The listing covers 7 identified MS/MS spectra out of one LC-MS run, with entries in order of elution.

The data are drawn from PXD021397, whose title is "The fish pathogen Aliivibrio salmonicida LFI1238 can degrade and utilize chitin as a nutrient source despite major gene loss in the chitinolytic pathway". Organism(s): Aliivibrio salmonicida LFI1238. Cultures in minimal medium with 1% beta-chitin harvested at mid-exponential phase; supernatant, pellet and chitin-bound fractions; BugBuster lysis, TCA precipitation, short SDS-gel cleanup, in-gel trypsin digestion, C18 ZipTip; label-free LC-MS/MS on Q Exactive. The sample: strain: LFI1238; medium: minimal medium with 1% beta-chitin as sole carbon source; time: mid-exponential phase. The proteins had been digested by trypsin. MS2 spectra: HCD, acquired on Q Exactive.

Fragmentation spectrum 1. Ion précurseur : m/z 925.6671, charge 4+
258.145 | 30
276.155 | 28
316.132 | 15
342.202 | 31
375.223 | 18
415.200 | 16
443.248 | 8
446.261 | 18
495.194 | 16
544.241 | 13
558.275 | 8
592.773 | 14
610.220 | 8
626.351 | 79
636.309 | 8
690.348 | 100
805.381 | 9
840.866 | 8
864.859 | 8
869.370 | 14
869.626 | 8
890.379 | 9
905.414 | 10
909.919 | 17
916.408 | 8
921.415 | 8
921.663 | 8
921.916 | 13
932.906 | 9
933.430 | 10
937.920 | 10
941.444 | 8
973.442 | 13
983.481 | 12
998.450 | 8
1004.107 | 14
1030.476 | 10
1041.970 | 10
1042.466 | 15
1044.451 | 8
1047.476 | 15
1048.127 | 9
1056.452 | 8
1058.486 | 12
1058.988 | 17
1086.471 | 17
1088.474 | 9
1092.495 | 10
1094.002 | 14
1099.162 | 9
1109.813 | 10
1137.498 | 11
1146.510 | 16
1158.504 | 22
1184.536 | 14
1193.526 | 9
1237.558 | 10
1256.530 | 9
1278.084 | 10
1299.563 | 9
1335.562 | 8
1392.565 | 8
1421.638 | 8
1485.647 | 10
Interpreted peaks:
mz,ion
276.16,y(2) +EK
375.22,y(3) +V
446.26,y(4) +A
690.35,y(6) +PM(ox)
805.38,y(7) +D
933.43,y(8) +Q
1047.48,y(9) +N
1184.54,y(10) +H
592.77,y(10)(2+)
1299.56,y(11) +D
1485.65,y(12) +W
937.92,y(15)(2+) +EFL
973.44,y(16)(2+) +A
1041.97,y(17)(2+) +H
1092.50,y(18)(2+) +T
1193.53,y(20)(2+) +AM
1048.13,y(27)(3+)
1086.47,y(28)(3+) +N(deam)
1158.50,y(30)(3+) +DT
342.20,b(3) +LID
443.25,b(4) +T
558.28,b(5) +N(deam)
1146.51,b(10)
1004.11,b(26)(3+)
258.15,y(2)-H2O
626.35,y(6)-CH4SO
916.41,y(8)-NH3
983.48,y(9)-CH4SO
1421.64,y(12)-CH4SO
941.44,y(16)-CH4SO(2+)
1042.47,b(19)-H2O(2+)
921.42,precursor-NH3(4+)
316.13,int PM(ox)A
415.20,int LWD
495.19,int DHNQ
544.24,int PM(ox)AVE
921.66,precursor-NH3(4+)+i
921.92,precursor-NH3(4+)+2i
Sequences that fit:
  LIDTN(deam)GNKEC(cam)PAAMTHAEFLWDHNQDPM(ox)AVEK - 0.90
  LIDTNGN(deam)KEC(cam)PAAMTHAEFLWDHNQDPM(ox)AVEK - 0.05
Too few site-determining ions to place the modification firmly.
Mods: deamidation on N5, carbamidomethylation on C10 and oxidation on M28

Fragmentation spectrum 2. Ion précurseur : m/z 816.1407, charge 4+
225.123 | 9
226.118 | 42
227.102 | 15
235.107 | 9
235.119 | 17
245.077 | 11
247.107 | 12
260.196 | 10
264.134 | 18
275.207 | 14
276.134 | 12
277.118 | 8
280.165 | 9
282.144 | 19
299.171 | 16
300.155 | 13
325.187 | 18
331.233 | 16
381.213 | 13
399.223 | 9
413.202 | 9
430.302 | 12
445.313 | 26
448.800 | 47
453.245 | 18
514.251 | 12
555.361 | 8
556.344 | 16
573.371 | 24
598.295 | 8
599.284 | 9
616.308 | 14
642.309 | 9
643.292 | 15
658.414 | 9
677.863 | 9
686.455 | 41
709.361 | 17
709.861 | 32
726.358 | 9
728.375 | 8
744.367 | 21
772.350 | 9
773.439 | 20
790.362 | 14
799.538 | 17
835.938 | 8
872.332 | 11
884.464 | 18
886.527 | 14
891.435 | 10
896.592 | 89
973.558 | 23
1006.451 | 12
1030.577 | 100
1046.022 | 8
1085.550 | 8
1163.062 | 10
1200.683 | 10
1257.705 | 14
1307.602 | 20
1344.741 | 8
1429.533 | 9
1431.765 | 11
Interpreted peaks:
mz,ion
275.21,y(2) +KK
445.31,y(4) +GL
573.37,y(5) +Q
686.46,y(6) +I
799.54,y(7) +L
896.59,y(8) +P
448.80,y(8)(2+)
835.94,y(14)(2+)
884.46,y(15)(2+) +P
1163.06,y(19)(2+)
300.16,b(3) +TPT
399.22,b(4) +V
514.25,b(5) +N(deam)
643.29,b(6) +E
790.36,b(7) +F
556.34,y(5)-NH3
282.14,b(3)-H2O
381.21,b(4)-H2O
772.35,b(7)-H2O
1006.45,b(9)-H2O
299.17,int IQG
413.20,int PTVN(deam)
Sequences that fit:
  TPTVN(deam)EFFSFYC(cam)PHC(cam)NSFEPLIQGLKK - 0.98
Mods: deamidation on N5, carbamidomethylation on C12 and carbamidomethylation on C15

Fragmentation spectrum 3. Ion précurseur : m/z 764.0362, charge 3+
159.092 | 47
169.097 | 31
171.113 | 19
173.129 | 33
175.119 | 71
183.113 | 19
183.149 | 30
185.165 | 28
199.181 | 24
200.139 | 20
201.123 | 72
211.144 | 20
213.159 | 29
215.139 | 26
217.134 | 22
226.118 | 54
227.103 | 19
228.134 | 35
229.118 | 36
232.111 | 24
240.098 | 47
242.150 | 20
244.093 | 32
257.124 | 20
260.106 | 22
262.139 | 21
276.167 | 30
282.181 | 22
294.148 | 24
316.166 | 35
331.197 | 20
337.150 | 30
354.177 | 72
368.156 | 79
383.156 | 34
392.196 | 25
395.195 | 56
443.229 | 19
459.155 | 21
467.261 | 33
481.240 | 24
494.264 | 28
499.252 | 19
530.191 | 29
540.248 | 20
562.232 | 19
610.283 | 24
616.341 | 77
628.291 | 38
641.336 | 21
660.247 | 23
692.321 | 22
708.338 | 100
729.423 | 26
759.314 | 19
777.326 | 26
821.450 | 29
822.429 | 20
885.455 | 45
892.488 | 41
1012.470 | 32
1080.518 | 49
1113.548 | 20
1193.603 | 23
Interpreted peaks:
mz,ion
294.15,y(2) +M(ox)K
395.20,y(3) +T
494.26,y(4) +V
641.34,y(5) +F
885.46,y(7) +PF
443.23,y(7)(2+)
1113.55,y(9) +NN
244.09,b(2) +QD
777.33,b(7)
331.20,y(3)-CH4SO
821.45,y(7)-CH4SO
459.16,b(4)-NH3
530.19,b(5)-NH3
660.25,b(6)-H2O
759.31,b(7)-H2O
Sequences that fit:
  QDTMAMVVSTLNNPFFVTM(ox)K - 0.90
Mods: oxidation on M19
Specificity: one end was not made by the enzyme

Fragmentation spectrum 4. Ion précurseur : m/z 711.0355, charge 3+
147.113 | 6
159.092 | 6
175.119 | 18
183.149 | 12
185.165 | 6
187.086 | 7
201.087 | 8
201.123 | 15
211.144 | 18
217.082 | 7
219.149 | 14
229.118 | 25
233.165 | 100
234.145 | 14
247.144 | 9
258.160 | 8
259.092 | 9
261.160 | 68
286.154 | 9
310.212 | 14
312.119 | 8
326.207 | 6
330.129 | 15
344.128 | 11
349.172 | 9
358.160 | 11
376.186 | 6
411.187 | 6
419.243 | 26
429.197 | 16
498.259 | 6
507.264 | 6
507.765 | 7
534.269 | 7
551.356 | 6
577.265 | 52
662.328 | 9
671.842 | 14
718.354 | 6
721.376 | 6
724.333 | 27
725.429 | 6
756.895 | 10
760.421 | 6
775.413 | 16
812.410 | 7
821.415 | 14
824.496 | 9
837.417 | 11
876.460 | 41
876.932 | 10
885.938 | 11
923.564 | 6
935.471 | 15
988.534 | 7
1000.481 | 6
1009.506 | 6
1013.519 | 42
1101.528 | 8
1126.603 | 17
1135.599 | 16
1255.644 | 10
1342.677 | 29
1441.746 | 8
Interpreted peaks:
mz,ion
175.12,y(1) +R
419.24,y(3) +ML
534.27,y(4) +D
662.33,y(5) +Q
775.41,y(6) +L
876.46,y(7) +T
1013.52,y(8) +H
507.26,y(8)(2+)
1126.60,y(9) +L
1255.64,y(10) +E
1342.68,y(11) +S
671.84,y(11)(2+)
1441.75,y(12) +V
721.38,y(12)(2+)
756.90,y(13)(2+) +A
821.42,y(14)(2+) +E
885.94,y(15)(2+) +E
935.47,y(16)(2+) +V
261.16,b(2) +IF
498.26,y(8)-H2O(2+)
812.41,y(14)-H2O(2+)
876.93,y(15)-H2O(2+)
233.17,a(2)
201.09,int EA
201.12,int VE-CO
217.08,int SE
219.15,int FV-CO
229.12,int VE
247.14,int FV
259.09,int EE
312.12,int EEA-H2O
330.13,int EEA
358.16,int VEE
376.19,int FVE
429.20,int VEEA
507.77,y(8)(2+)+i
Sequences that fit:
  IFVEEAVSELHTLQDMLR picked at isotope +1 - 0.99
Mods: none

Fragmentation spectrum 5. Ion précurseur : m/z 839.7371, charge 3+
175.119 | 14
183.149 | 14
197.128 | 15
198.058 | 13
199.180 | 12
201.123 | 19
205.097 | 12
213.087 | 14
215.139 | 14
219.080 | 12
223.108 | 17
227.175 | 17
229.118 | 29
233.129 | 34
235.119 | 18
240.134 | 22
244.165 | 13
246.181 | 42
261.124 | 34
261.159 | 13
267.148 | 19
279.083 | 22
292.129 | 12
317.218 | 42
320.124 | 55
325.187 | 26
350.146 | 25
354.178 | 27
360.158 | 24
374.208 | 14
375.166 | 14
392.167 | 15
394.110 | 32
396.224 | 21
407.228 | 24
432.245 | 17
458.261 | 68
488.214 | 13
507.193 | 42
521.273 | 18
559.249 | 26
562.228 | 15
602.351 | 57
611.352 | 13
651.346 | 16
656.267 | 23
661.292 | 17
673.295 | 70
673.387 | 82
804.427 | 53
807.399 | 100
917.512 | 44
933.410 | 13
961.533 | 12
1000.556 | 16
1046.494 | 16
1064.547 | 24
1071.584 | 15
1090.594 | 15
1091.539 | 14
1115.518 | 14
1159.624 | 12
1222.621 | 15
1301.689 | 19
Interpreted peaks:
mz,ion
246.18,y(2) +VK
458.26,y(4) +PD
807.40,y(7) +PHD
1091.54,y(10) +NAV
1301.69,y(12) +PL
651.35,y(12)(2+)
229.12,b(2) +ID
360.16,b(3) +M
507.19,b(4) +M(ox)
201.12,a(2)
325.19,int PLN
350.15,int PHD
392.17,int MM(ox)I
394.11,int DMM(ox)
396.22,int PLNA
562.23,int PHDPD
661.29,int PHDPDV
Sequences that fit:
  IDMM(ox)IFFWDPLNAVPHDPDVK picked at isotope +1 - 0.85
  another sequence or form - 0.15
Mods: oxidation on M4

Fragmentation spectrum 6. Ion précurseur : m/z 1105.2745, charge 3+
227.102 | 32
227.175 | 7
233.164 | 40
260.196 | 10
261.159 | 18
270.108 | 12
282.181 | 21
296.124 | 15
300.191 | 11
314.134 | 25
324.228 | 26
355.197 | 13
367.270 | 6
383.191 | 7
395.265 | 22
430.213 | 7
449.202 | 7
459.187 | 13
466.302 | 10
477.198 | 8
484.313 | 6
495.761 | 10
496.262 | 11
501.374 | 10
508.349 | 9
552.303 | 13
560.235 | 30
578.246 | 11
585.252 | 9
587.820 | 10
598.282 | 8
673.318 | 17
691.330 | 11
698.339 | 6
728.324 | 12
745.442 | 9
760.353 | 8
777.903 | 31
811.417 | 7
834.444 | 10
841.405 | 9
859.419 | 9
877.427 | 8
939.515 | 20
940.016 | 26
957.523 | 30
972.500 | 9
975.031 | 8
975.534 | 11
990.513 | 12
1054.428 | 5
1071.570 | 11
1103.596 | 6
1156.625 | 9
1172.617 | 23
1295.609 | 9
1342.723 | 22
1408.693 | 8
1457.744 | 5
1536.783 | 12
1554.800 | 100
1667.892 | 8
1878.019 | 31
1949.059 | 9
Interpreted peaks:
mz,ion
260.20,y(2) +LK
501.37,y(4) +KI
745.44,y(6) +ED
957.52,y(8) +PD
1071.57,y(9) +N
1172.62,y(10) +T
1342.72,y(12) +GI
1457.74,y(13) +D
1554.80,y(14) +P
777.90,y(14)(2+)
1667.89,y(15) +L
834.44,y(15)(2+)
1878.02,y(17) +PL
939.52,y(17)(2+)
1949.06,y(18) +A
975.03,y(18)(2+)
261.16,b(2) +IF
300.19,y(5)-NH3(2+)
1536.78,y(14)-H2O
233.16,a(2)
227.10,int PE
227.18,int LL
270.11,int PDG
282.18,int LAP
296.12,int PES-H2O
314.13,int PES
324.23,int PLL
383.19,int LPDG
395.27,int LLAP
477.20,int PESY
578.25,int PESYT
585.25,int PDEDK
598.28,int PDGITN
691.33,int PESYTI
698.34,int PDEDKI
940.02,y(17)(2+)+i
975.53,y(18)(2+)+i
Sequences that fit:
  IFPESYTISVLLAPLLPDGITNPDEDKILK picked at isotope +2 - 0.90
Mods: none

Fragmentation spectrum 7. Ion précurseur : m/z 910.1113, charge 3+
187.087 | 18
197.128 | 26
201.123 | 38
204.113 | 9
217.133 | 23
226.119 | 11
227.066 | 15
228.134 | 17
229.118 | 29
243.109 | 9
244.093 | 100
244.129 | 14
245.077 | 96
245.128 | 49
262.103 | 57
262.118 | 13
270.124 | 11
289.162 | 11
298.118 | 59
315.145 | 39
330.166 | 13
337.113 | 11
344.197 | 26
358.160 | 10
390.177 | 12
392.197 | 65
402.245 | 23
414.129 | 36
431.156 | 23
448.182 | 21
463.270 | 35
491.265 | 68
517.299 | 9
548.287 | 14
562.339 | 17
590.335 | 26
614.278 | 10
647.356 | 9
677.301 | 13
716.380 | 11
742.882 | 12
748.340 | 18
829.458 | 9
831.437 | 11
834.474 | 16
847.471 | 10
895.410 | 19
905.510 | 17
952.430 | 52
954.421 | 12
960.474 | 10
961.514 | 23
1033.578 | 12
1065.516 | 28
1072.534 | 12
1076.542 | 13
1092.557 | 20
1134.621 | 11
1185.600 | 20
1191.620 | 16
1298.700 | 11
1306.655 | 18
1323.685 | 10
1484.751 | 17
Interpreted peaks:
mz,ion
262.10,y(2) +QD
448.18,y(3) +W
197.13,b(2) +VP
344.20,b(3) +F
491.27,b(4) +F
590.34,b(5) +V
647.36,b(6) +G
847.47,b(8) +SI
961.51,b(9) +N
1092.56,b(10) +M
1191.62,b(11) +V
1306.66,b(12) +D
831.44,b(15)(2+) +KVQ
244.09,y(2)-H2O
245.08,y(2)-NH3
431.16,y(3)-NH3
716.38,b(7)-H2O
829.46,b(8)-H2O
463.27,a(4)
562.34,a(5)
226.12,int VGS-H2O
244.13,int VGS
358.16,int LDE
390.18,int QNF
392.20,int PFF
548.29,int PFFVG
Sequences that fit:
  VPFFVGSINMVDKVQNFLDEWQD picked at isotope +1 - 0.90
  VPFFVGSINMVDKVQN(deam)FLDEWQD - 0.05
Deamidation and a 13C precursor both add about 1 Da.
Mods: none